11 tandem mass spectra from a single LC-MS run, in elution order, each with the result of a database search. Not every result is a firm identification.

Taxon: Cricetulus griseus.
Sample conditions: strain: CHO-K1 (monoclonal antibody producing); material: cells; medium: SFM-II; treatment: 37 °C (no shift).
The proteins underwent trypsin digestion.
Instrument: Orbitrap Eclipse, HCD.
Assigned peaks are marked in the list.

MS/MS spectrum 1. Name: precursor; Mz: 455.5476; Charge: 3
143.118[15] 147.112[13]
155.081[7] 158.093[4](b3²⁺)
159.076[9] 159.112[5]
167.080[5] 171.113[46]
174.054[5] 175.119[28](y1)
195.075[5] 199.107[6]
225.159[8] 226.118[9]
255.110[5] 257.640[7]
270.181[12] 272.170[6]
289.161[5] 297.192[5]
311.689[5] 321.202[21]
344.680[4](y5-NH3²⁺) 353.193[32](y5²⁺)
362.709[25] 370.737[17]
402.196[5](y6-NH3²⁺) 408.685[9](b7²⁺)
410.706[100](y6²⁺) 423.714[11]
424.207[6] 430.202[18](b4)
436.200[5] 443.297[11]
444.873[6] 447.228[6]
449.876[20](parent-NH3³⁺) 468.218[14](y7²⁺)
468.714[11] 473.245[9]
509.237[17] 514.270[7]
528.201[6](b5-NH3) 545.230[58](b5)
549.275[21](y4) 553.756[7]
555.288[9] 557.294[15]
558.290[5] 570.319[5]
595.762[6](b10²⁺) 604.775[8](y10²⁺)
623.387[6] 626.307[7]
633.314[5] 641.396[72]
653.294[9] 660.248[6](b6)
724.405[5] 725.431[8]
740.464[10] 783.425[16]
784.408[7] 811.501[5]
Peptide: RGTDDDRPSW[Trp->Kynurenin]R
Confidence: 85%
Close rivals: nothing close

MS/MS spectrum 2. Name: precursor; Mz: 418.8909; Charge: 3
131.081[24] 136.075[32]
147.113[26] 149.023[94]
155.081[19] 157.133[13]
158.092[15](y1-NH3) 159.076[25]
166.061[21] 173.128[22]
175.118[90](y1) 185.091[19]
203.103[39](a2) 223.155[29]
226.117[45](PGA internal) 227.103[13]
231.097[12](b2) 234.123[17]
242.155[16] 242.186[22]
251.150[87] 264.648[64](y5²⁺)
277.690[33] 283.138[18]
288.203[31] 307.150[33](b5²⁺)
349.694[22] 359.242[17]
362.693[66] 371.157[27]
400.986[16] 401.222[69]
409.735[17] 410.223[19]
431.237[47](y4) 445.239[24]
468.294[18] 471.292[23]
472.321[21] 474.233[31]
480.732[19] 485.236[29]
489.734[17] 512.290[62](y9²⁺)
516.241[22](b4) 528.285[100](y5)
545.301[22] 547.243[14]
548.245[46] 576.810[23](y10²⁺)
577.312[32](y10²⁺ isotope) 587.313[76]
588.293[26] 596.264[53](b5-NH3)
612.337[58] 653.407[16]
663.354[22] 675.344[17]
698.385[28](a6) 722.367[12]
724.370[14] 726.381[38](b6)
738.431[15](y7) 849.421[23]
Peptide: TEERPIPGAQR selected as M+1
Confidence: 99%
Close rivals: nothing close

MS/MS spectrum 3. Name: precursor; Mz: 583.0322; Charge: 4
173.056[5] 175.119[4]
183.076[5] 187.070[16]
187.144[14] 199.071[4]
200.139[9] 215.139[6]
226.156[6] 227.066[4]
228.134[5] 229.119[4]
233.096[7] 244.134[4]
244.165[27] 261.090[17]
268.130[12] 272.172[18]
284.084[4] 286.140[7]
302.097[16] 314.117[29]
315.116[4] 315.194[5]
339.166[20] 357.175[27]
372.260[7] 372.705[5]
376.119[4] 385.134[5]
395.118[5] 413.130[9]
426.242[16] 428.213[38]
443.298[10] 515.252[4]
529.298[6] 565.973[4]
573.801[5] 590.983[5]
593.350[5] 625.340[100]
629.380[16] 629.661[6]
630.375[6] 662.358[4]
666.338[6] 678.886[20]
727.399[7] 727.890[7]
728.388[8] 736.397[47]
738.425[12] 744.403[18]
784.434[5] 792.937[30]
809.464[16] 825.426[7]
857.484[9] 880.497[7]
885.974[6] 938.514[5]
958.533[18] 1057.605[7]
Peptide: unassigned

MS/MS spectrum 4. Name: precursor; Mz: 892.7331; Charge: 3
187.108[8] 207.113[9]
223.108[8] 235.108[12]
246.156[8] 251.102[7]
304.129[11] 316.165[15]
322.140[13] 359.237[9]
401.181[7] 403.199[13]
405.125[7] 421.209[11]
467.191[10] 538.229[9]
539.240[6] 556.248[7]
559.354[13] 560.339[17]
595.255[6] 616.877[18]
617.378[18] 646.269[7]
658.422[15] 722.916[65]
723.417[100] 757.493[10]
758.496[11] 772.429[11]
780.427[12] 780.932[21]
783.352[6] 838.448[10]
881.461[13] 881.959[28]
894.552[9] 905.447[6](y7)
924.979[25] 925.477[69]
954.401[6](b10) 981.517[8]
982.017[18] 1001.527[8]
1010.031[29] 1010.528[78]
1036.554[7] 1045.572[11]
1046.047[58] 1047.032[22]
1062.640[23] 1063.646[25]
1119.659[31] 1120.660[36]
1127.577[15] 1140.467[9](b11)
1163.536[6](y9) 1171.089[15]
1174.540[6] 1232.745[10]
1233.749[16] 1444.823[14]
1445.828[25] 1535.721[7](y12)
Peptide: GTHGPGMAMNWPQFEEWSLDTQR selected as M+1
Confidence: 40%
Close rivals: nothing close

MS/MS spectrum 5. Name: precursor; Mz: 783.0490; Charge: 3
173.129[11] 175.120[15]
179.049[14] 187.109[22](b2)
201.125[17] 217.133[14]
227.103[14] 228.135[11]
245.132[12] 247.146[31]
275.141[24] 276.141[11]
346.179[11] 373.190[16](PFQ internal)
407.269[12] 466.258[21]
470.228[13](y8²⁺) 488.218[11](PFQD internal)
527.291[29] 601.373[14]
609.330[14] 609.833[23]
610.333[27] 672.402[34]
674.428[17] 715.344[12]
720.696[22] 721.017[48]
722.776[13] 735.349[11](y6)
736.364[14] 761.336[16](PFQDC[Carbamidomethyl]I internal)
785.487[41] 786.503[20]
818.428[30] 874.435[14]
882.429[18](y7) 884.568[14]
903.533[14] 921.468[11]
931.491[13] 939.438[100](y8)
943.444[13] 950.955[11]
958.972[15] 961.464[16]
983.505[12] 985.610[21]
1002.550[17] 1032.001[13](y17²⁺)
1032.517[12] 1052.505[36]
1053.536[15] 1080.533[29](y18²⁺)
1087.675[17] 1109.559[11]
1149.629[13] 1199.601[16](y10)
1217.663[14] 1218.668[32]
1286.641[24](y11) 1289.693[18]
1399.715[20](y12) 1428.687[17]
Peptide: VSPFQDC[Carbamidomethyl]ILSFLGFSDEEKK selected as M+1
Confidence: 90%
Close rivals: nothing close

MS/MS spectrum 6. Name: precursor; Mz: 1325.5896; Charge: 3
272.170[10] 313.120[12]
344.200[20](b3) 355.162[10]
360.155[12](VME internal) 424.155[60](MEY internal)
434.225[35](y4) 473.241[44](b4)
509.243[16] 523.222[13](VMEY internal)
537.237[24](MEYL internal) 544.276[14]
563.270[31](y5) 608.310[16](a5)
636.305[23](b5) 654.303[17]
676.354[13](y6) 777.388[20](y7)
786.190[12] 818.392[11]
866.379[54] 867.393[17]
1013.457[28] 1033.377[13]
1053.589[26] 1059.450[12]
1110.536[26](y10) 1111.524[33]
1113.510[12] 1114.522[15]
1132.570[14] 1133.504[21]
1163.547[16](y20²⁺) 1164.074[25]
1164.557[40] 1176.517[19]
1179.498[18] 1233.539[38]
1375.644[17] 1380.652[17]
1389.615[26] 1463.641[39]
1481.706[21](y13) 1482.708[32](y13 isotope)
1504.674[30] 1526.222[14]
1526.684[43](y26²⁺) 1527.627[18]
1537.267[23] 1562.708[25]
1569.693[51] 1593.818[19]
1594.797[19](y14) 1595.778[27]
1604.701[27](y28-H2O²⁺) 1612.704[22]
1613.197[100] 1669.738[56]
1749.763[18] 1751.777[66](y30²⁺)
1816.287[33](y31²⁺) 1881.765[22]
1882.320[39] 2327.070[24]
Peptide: LVMEYLSSCDECYITEMEQLLNEKGEFTIETEGK
Confidence: 90%
Close rivals: nothing close

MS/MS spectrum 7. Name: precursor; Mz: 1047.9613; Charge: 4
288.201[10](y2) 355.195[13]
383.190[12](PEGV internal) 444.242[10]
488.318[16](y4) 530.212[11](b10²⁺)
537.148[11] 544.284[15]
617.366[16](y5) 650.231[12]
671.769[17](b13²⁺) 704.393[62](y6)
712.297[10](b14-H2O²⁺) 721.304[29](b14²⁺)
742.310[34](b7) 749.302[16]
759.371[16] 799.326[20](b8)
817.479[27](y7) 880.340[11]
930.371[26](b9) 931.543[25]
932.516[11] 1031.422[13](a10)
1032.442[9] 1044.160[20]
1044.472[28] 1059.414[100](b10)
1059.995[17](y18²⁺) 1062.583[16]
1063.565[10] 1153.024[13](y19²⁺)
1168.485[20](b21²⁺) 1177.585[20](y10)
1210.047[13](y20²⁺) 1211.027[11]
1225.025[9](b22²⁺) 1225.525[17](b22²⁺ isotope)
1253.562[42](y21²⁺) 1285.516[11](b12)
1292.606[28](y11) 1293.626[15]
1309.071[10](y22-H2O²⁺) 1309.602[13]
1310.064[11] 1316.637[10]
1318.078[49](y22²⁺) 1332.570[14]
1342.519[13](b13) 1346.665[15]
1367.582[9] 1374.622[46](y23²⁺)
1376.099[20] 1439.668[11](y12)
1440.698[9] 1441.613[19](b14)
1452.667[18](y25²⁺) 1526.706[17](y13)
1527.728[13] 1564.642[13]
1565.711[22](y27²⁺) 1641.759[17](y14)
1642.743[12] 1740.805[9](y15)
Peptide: SRDNGPDGMEPEGVIESNWNEIVDSFDDMNLSESLLR and a sodium ion in place of a proton (+21.982 Da), position not fixed by the fragments
Confidence: 90%
Close rivals: nothing close

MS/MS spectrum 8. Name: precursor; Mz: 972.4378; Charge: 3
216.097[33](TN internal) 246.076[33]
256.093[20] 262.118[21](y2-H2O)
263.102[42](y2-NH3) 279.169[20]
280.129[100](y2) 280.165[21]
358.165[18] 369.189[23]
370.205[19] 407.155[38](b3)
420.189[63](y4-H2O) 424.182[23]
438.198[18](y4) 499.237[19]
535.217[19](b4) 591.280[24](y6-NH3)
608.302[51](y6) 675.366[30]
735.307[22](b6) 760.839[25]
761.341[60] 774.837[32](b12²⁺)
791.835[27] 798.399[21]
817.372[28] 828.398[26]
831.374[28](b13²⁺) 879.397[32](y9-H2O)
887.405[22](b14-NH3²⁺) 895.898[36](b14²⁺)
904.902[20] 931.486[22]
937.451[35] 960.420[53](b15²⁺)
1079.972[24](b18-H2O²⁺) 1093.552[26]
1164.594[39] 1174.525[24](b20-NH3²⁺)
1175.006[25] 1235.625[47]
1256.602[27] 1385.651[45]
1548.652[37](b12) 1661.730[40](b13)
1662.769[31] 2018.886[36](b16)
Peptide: YDQQAEEDLRNWIEEVTGMGIGTNF
Confidence: 90%
Close rivals: nothing close

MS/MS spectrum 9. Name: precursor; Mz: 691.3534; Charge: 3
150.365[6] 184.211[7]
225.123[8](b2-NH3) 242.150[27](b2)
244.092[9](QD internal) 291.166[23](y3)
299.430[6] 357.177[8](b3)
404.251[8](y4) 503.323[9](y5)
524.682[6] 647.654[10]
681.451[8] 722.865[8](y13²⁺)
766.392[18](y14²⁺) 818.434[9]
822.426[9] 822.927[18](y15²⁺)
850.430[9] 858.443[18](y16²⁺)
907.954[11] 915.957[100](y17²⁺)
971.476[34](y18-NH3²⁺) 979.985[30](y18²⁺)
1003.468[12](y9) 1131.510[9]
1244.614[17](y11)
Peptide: IQDALSTVLQYAEDVLSGK plus a sodium ion in place of a proton (+21.982 Da), site not determined
Confidence: 90%
Close rivals: nothing close

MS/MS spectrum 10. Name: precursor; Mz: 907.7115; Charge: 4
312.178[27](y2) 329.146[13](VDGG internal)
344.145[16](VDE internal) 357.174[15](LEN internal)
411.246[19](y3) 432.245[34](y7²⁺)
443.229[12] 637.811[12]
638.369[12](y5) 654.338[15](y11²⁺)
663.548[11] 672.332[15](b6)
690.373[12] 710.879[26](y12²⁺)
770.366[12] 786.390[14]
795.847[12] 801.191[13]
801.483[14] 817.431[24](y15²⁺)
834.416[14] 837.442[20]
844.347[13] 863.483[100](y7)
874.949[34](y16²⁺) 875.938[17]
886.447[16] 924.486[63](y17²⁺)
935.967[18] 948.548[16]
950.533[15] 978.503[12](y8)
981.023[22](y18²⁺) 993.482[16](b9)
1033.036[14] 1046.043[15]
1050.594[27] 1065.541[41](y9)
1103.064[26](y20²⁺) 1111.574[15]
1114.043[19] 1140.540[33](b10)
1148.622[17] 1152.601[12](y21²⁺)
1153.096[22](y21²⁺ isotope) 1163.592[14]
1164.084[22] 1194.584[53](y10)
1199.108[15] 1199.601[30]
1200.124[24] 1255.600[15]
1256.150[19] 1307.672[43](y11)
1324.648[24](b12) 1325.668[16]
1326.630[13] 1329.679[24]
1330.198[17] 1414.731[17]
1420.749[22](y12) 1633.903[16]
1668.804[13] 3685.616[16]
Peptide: ALLENMEGLFLAVDEIVDGGVILESDPQQVVHR + a sodium ion in place of a proton (+21.982 Da) (site open)
Confidence: 90%
Close rivals: nothing close

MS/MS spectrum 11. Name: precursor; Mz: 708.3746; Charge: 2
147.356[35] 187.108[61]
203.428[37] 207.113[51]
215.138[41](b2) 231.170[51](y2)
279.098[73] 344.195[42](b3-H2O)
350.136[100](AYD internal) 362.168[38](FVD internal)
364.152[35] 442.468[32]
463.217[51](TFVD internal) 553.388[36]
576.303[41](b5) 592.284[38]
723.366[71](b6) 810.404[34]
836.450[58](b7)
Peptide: ITFVDFIAYDVL
Confidence: 90%
Close rivals: nothing close